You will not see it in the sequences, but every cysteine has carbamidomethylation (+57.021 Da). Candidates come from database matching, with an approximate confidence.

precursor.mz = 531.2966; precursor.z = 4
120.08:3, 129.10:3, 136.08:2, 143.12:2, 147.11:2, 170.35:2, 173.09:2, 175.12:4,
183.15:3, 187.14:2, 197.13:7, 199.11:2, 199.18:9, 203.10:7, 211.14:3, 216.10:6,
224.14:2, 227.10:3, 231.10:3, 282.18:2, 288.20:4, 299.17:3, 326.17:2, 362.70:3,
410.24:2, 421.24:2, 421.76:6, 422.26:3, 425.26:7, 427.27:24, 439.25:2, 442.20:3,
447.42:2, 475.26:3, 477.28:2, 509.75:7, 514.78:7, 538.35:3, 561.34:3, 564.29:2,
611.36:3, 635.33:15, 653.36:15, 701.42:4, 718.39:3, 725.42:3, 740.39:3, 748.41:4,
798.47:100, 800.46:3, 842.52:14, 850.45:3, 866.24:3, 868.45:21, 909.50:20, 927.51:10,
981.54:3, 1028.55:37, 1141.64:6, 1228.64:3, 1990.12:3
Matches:
1. KQGIPESQIITEPYLHLR - 0.99
PTMs: none
Formula: C96H156N26O28
Matched intensity: 72%
Cleavages seen: 13 of 17
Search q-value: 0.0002
Source protein: 5-oxoprolinase (LOC113494140, A0A7E5VIG4)
Location: 568-585
Precursor neutral mass: 2121.157 Da
Order not shown by the fragments: K1-I4, P5-E6
Fragment assignments:
* 120.08 = b2-18(2+)
* 136.08 = imm(Y)
* 175.12 = y1
* 183.15 = internal IP-28
* 199.11 = internal PE-28
* 203.10 = internal TE-28
* 211.14 = internal IP
* 216.10 = internal SQ
* 227.10 = internal PE
* 231.10 = internal TE
* 288.20 = y2
* 299.17 = internal QGI
* 410.24 = b4-17
* 425.26 = y3
* 427.27 = b4
* 442.20 = internal PESQ
* 514.78 = y8(2+)
* 538.35 = y4
* 653.36 = b6
* 701.42 = y5
* 740.39 = b7
* 798.47 = y6
* 850.45 = b8-18
* 868.45 = b8
* 909.50 = y7-18
* 927.51 = y7
* 981.54 = b9
* 1028.55 = y8
* 1141.64 = y9

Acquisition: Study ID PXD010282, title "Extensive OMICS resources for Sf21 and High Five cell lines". Species listed for the study: Spodoptera frugiperda and Trichoplusia ni. Proteins were cut into peptides with trypsin. Note that fragments of known charge are reported as if singly charged.